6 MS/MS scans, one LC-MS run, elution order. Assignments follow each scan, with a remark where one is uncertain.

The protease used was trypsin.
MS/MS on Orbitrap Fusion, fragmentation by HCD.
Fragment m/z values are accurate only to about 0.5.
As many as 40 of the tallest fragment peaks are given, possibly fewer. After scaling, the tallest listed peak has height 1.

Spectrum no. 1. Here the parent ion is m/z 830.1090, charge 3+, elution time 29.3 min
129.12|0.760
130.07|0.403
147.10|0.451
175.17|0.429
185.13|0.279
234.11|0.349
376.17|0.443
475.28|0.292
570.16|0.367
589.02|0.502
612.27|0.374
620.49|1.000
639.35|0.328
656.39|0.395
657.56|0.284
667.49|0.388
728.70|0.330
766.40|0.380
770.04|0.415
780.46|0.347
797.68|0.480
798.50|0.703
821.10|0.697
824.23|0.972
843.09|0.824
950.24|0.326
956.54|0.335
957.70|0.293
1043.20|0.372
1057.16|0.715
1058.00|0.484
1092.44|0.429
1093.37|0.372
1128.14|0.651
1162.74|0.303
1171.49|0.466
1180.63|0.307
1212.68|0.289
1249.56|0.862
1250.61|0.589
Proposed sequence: VGERQPLLGPPESMREHVVAASK isolated at M+1 65%
Labelled peaks: 129.12 is a2+ or y1-H2O+; 797.68 is y15++; 1171.49 is b22++; 147.10 is y1+; 376.17 is y4+; 1092.44 is b20++; 667.49 is b6+; 570.16 is b5+ or y16+++; 234.11 is y2+; 780.46 is b7+; 728.70 is b20+++; 475.28 is y5+

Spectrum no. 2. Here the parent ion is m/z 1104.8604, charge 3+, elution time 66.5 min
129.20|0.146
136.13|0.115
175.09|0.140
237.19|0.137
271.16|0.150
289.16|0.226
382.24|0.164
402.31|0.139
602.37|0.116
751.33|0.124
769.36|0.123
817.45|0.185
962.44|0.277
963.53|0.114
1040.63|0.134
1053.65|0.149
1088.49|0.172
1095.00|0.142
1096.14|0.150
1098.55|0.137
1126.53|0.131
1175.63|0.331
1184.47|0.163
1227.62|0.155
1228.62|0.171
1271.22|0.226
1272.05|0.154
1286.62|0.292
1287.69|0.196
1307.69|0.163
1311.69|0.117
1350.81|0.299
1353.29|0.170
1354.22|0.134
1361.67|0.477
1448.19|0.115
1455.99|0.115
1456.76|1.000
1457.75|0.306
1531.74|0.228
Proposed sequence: LGTQPDSASSTYQENYEQMKALVSQLHER isolated at M+2 40% or LGTQPDSASSTYQEN(+0.98)YEQMKALVSQLHER isolated at M+1 10%
Labelled peaks, assuming the first: 1271.22 is y21++; 382.24 is b4-H2O+; 1184.47 is y19++; 1227.62 is y20++; 175.09 is y1+; 1098.55 is precursor-H2O+++; 751.33 is y6-H2O+; 769.36 is y6+; 1311.69 is y11+; 136.13 is imm. Y; 1455.99 is y25++

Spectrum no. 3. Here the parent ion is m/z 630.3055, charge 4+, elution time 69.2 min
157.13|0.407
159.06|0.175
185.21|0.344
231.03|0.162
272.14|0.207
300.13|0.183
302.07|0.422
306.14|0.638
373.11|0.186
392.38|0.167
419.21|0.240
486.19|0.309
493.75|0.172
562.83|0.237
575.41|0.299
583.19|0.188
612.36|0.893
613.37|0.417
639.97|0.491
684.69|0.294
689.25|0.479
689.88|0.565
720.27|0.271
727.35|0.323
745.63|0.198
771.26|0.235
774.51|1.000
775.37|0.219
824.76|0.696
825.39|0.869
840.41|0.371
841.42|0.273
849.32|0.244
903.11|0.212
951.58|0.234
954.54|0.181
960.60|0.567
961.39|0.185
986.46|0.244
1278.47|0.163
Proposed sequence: LADDALN(+0.98)GVTGLVEYHEHFNRF 90%
Labelled peaks: 774.51 is y12++; 825.39 is y13++; 960.60 is y16++; 157.13 is a2+; 185.21 is b2+; 486.19 is b5+; 575.41 is y8++; 720.27 is y5+; 986.46 is y7+; 849.32 is y6+; 419.21 is y3-NH3+; 771.26 is b8+; 951.58 is y16-H2O++; 903.11 is y15++; 272.14 is a3+; 745.63 is y11++; 583.19 is y4+; 300.13 is b3+; 493.75 is y7++; 1278.47 is y9+

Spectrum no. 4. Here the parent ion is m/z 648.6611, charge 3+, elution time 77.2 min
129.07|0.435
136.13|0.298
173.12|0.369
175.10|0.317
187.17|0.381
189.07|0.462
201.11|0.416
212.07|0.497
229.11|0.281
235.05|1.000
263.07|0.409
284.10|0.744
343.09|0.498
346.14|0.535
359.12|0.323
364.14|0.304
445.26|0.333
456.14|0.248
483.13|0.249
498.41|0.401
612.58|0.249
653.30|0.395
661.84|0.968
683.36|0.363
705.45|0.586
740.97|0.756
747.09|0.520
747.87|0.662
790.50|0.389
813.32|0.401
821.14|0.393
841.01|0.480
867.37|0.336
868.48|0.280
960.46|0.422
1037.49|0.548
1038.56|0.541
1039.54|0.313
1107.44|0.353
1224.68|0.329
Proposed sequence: DFTVASPAEFVTRFGGNK isolated at M+1 90%
Labelled peaks: 235.05 is a2+; 661.84 is y12++; 740.97 is y14++; 705.45 is y13++; 346.14 is b3-H2O+; 841.01 is y16++; 129.07 is y1-H2O+; 263.07 is b2+; 813.32 is b15++; 790.50 is y15++; 364.14 is b3+

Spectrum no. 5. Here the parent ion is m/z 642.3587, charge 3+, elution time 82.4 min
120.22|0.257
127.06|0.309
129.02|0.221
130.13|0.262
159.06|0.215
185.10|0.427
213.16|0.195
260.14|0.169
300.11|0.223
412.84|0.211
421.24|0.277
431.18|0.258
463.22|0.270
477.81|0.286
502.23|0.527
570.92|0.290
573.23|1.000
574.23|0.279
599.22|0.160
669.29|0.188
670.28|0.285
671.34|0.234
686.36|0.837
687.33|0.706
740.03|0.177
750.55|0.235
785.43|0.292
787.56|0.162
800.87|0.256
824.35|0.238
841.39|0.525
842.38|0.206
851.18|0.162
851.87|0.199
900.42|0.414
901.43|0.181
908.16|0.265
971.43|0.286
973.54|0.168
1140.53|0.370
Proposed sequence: RAELEAK(+43.01)LADVLAAANAR 90%
Labelled peaks: 573.23 is y6+; 686.36 is y7+; 502.23 is y5+; 841.39 is b7+; 900.42 is y9+; 1140.53 is b10+; 785.43 is y8+; 570.92 is b10++; 477.81 is b8++ or y10-NH3++; 971.43 is y10+; 670.28 is b6+; 574.23 is y6+ iso1; 421.24 is b7++; 431.18 is y4+; 824.35 is b7-NH3+; 300.11 is b5++; 129.02 is a1+; 842.38 is b7+ iso1; 669.29 is y7-NH3+; 901.43 is y9+ iso1; 599.22 is b5+

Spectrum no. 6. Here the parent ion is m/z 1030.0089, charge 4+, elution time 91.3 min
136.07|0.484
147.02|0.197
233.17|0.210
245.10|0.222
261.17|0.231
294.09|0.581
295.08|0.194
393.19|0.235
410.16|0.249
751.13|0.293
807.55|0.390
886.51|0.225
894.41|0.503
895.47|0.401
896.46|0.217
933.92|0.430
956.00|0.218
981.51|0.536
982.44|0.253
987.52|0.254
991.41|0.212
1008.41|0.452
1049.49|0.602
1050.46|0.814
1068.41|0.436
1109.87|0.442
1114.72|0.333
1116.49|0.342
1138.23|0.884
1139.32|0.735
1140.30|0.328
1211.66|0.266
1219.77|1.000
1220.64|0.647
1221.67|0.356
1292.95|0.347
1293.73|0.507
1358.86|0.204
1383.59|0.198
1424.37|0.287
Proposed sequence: FIIENRLTKPEQLTGFNSEGYFFDEASSSN(+0.98)GELVFK isolated at M+2 90%
Labelled peaks: 1219.77 is b21++; 1138.23 is b20++; 294.09 is y2+; 981.51 is y9+; 894.41 is y8+; 136.07 is imm. Y; 1109.87 is b19++; 1068.41 is y10+; 807.55 is y7+; 1292.95 is b22++; 1114.72 is y20++; 1424.37 is b24++; 987.52 is b8+; 982.44 is y9+ iso1; 393.19 is y3+; 261.17 is b2+; 886.51 is b7+; 233.17 is a2+; 1383.59 is y13+; 147.02 is y1+